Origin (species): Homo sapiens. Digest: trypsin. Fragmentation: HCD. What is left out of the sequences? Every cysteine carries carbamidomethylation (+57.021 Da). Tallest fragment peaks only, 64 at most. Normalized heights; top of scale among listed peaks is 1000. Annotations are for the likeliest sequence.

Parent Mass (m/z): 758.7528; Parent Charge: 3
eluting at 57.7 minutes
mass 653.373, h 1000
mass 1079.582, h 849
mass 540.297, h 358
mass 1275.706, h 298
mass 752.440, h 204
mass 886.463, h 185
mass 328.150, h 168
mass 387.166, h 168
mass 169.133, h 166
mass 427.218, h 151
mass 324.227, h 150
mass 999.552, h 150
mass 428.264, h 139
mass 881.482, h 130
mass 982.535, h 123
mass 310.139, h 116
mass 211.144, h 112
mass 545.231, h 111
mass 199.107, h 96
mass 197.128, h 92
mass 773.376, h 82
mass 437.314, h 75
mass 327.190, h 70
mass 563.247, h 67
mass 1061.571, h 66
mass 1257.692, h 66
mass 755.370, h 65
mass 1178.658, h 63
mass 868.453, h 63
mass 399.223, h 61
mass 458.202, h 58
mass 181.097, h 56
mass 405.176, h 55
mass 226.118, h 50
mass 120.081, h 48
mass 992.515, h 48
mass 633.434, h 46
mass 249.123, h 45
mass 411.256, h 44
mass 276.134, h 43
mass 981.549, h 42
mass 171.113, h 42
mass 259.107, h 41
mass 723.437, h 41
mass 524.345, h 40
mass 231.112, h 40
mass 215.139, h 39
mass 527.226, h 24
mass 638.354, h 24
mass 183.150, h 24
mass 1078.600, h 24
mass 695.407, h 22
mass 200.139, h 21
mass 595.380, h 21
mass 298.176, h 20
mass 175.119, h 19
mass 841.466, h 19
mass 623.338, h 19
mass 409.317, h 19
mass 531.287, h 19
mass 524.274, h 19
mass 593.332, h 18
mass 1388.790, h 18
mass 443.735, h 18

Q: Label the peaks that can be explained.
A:
immonium F	120.081
int. PV-28	169.133
int. PT-28	171.113
y1	175.119
int. PT-18	181.097
int. PL-28	183.150
int. PV	197.128
int. PT	199.107
int. PL	211.144
int. PQ	226.118
a2	249.123
b2-18	259.107
int. FQ	276.134
int. SPL	298.176
int. PTQ[Deamidated]-18	310.139
int. PLL	324.227
y6(2+)	327.190
int. PTQ[Deamidated]	328.150
b3-18	387.166
b3	405.176
int. VPTQ[Deamidated]	427.218
y4	428.264
int. PLLL	437.314
b4-18	458.202
int. PVPTQ[Deamidated]	524.274
y10-18(2+)	531.287
y10(2+)	540.297
b5-18	545.231
b5	563.247
int. PVPTQ[Deamidated]V	623.338
int. PLLLPV	633.434
y12(2+)	638.354
y6	653.373
y7	752.440
b7-18	755.370
b7	773.376
b8-18	868.453
y8	881.482
b8	886.463
b9-18	981.549
y9	982.535
b9	999.552
y10-18	1061.571
b10-18	1078.600
y10	1079.582
y11	1178.658
y12-18	1257.692
y12	1275.706
y13	1388.790

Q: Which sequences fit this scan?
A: EFQASPLLLPVPTQ[Deamidated]VPQPVGR
Estimated confidence: confident

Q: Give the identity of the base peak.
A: m/z 653.373 = y6; the last 6 residues (PQPVGR), charge 1+.

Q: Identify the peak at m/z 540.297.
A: You are looking at y10(2+) at m/z 540.297, which corresponds to the last 10 residues (PTQVPQPVGR), charge 2+.

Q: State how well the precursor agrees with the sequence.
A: By calculation the m/z is 758.7546, which means an error of -2.4 ppm.